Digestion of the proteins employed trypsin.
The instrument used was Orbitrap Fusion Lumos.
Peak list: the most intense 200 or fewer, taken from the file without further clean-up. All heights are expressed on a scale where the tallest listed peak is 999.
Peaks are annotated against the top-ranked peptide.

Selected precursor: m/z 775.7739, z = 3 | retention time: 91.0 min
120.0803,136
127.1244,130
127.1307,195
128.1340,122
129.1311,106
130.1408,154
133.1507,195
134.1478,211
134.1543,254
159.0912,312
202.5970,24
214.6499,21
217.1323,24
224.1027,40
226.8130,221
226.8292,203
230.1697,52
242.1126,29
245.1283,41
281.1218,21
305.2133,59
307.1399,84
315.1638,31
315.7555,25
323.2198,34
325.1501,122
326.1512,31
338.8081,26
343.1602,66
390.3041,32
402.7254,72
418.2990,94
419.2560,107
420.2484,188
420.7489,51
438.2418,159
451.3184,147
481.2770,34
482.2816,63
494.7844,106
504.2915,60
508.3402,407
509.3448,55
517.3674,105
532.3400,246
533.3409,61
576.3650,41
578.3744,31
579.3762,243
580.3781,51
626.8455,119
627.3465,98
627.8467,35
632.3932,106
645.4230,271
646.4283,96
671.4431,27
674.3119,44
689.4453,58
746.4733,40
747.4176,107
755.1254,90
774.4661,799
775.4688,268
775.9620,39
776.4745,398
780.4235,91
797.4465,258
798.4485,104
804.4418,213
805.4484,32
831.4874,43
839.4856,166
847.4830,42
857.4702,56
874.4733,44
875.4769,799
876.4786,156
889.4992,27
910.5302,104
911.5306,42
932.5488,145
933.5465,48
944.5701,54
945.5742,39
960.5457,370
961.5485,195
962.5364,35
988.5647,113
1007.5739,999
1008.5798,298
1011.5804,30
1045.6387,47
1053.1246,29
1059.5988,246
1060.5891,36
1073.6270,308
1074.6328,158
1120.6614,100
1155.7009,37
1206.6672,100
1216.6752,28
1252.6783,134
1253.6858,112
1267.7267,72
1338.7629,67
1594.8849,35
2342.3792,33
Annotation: 127.1244: reporter ion | 127.1307: reporter ion | 128.1340: reporter ion | 129.1311: reporter ion | 130.1408: reporter ion | 133.1507: reporter ion | 134.1478: reporter ion | 134.1543: reporter ion | 159.0912: imm. W | 224.1027: PGS-H2O internal | 242.1126: PGS internal | 305.2133: cleaved tag | 343.1602: PGST internal | 419.2560: b1 | 451.3184: y1 | 508.3402: y2 | 509.3448: y2 iso1 | 532.3400: b2 | 533.3409: b2 iso1 | 579.3762: y3 | 580.3781: y3 iso1 | 626.8455: y9²⁺ | 627.3465: y9²⁺ iso1 | 627.8467: y9²⁺ iso2 | 645.4230: b3 | 646.4283: b3 iso1 | 674.3119: PGSTIW[Dioxidation] internal | 780.4235: y4-NH3 | 797.4465: y4 | 798.4485: y4 iso1 | 910.5302: y5 | 911.5306: y5 iso1 | 932.5488: a5 | 933.5465: a5 iso1 | 960.5457: b5 | 961.5485: b5 iso1 | 1011.5804: y6 | 1045.6387: a6 | 1073.6270: b6 | 1074.6328: b6 iso1 | 1252.6783: y9 | 1253.6858: y9 iso1
Assignment: [TMTpro]-NLIEWLPGSTIW[Dioxidation]AGK[TMTpro]
Confidence: 90%
Modified residues: a TMTpro tag on the N-terminus, dioxidation on W12 and a TMTpro tag on K15 | Elemental formula: C96[13C]14H171N21[15N]4O29 | Precursor mass error: -1.2 ppm | Matched intensity: 43%